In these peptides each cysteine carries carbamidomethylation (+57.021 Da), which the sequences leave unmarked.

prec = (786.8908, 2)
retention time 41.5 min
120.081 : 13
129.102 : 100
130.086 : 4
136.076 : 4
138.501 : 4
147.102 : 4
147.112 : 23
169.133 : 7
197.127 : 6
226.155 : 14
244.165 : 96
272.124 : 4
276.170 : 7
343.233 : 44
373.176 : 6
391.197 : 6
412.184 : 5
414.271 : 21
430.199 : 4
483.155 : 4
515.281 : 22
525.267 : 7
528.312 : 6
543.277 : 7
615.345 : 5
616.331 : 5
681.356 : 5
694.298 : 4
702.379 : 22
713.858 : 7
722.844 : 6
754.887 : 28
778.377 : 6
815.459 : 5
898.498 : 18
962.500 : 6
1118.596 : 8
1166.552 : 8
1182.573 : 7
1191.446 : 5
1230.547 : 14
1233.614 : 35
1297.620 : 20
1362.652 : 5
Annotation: 147.11 (y1 +K) | 343.23 (y3 +PV) | 528.31 (y5 +GQ) | 615.35 (y6 +S) | 702.38 (y7 +S) | 815.46 (y8 +I) | 962.50 (y9 +M[Oxidation]) | 1182.57 (y11 +GY) | 1297.62 (y12 +D) | 276.17 (b2 +FK) | 391.20 (b3 +D) | 1230.55 (b11) | 129.10 (y1-H2O) | 130.09 (y1-NH3) | 898.50 (y9-CH4SO) | 1233.61 (y12-CH4SO) | 1166.55 (b11-CH4SO) | 754.89 (prec-CH4SO++) | 778.38 (prec-NH3++) | 483.16 (int(DGYM[Oxidation])) | 120.08 (imm. F) | 136.08 (imm. Y)
Likeliest peptide: FKDGYM[Oxidation]ISSGQPVK (very strong)
Elemental formula: C70H109N17O22S | Theoretical neutral mass: 1571.7654 Da | Share of listed intensity explained: 60% | Cleavages seen: 9 of 13 | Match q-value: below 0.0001 | Order not shown by the fragments: F1-K2, G4-Y5, G10-Q11, P12-V13

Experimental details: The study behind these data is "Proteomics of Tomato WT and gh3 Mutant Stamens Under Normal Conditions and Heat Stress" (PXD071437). Derived from Solanum lycopersicum. Experimental condition: strain: Micro-Tom; material: stamens from 10 mm floral buds. Digestion protease: trypsin. MS used: Q Exactive.